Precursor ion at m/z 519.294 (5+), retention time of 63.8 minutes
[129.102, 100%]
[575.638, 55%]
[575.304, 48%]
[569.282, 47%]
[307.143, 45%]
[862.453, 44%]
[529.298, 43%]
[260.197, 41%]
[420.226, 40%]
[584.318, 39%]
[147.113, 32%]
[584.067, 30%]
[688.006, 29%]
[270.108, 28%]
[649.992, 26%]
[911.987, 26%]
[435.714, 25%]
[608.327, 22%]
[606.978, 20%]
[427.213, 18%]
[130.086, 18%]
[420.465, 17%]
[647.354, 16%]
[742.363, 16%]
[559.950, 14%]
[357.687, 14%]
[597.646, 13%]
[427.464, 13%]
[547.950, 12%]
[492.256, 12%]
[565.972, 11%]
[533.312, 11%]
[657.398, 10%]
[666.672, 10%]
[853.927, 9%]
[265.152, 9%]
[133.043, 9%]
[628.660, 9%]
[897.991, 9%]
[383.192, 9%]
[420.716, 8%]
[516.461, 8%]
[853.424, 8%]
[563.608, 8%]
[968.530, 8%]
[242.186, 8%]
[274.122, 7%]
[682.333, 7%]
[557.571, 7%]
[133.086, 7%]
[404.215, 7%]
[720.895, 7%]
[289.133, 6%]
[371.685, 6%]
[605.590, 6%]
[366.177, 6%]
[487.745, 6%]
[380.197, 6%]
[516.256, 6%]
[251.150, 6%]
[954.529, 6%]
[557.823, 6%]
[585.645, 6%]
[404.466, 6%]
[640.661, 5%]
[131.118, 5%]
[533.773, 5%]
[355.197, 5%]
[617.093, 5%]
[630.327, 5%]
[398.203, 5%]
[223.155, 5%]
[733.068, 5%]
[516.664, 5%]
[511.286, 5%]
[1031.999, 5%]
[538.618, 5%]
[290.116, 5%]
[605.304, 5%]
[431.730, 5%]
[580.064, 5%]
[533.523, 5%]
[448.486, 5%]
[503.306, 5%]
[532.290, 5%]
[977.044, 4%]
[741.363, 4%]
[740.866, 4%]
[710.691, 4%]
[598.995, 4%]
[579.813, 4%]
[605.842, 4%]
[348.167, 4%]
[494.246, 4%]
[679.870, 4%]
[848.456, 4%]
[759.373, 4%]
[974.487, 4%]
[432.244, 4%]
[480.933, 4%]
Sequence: HLDGRDLLVRH[+57.0215]APGEVIKPGDLK
Confidence: weak
Next best: none close
Explained peaks: 129.102 y1-H2O, 575.638 b15^3+ M+1, 575.304 b15^3+, 862.453 b15^2+, 529.298 y5, 260.197 y2, 147.113 y1, 270.108 internal PGD, 911.987 b16^2+, 608.327 b16^3+, 130.086 y1-NH3, 657.398 y6, 265.152 y5^2+, 383.192 internal PGEV, 968.530 b17^2+, 242.186 y2-H2O, 720.895 b12^2+, 366.177 b3, 251.150 b2, 398.203 internal KPGD, 223.155 a2, 511.286 y5-H2O, 532.290 b14^3+, 348.167 b3-H2O, 432.244 y4, 480.933 b12^3+

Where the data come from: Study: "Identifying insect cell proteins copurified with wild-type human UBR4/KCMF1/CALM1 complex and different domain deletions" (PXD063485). Origin (species): Trichoplusia ni. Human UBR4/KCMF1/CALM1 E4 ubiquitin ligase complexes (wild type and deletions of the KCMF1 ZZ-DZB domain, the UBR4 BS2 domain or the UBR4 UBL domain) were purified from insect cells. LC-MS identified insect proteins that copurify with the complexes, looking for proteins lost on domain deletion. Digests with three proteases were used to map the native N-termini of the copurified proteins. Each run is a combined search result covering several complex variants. Recorded for this sample: strain: High Five cells; material: purified recombinant human UBR4/KCMF1/CALM1 complex with copurified insect proteins; extract: HisTrap affinity and size-exclusion purification. Proteins were cut into peptides with trypsin. The instrument was Orbitrap Exploris 480, and the fragmentation method was HCD.